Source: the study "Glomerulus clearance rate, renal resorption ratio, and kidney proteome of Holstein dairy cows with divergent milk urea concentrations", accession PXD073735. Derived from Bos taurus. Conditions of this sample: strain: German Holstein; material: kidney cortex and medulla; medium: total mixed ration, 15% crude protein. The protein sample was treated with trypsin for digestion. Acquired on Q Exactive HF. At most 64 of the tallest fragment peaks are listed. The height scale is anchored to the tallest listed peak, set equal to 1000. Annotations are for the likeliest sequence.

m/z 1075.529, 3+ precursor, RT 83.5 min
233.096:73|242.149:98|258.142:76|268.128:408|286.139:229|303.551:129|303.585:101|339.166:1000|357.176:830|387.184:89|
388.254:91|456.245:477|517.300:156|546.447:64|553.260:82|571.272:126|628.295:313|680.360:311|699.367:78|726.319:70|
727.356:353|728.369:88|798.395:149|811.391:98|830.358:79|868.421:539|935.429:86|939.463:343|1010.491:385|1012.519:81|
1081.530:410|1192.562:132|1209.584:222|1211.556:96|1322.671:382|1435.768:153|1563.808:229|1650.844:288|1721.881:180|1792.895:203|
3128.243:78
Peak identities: no ion series assigned
Likeliest peptide: no confident match